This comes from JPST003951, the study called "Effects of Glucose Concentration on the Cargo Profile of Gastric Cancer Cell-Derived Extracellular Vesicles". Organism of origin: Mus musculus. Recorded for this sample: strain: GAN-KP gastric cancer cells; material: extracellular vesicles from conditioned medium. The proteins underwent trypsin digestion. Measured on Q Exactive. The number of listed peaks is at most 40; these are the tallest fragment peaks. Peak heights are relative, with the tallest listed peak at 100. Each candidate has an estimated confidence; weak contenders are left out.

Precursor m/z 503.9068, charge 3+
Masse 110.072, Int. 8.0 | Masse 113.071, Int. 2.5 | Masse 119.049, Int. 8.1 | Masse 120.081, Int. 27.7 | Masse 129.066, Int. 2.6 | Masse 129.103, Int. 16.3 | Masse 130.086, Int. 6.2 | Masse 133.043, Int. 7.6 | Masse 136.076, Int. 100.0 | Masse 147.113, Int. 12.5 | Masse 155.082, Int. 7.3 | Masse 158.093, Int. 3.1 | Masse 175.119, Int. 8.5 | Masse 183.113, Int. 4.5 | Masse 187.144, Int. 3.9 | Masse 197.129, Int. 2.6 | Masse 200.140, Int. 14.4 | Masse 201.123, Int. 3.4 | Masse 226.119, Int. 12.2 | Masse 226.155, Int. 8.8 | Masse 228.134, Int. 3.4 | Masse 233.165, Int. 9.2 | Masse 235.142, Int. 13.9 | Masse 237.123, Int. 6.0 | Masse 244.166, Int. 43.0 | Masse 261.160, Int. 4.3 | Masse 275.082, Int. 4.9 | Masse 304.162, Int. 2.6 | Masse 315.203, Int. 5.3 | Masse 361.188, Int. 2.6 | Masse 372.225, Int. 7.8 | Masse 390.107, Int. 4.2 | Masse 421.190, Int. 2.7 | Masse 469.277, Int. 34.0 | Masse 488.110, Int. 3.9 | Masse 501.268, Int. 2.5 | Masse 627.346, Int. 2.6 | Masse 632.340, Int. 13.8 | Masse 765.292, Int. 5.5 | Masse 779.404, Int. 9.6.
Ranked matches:
1. FIC(+57.02)NDDIYPGAPK 99%
Mods: carbamidomethylation on C3; Formula: C68H100N16O21S; Calculated monoisotopic mass: 1508.6970 Da; Precursor error: +1.1 ppm; Cleavages seen: 9 of 12; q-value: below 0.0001; Species: Mus musculus; Residues the ladder does not order: F1-I2, N4-D6
Peak identities:
ion	m/z
imm. Y	136.08
y2+	244.17
y5+	469.28
imm. F	120.08
y1-H2O+	129.10
y5++	235.14
y6+	632.34
y1+	147.11
int. PGA	226.12
a2+	233.17
y2-H2O+	226.16
y4+	372.23
imm. C(cam)	133.04
int. PG	155.08
y1-NH3+	130.09
b6+	765.29
y3+	315.20
int. C(+57.02)N	275.08
b2+	261.16
int. C(+57.02)ND	390.11
b3+	421.19
int. GA	129.07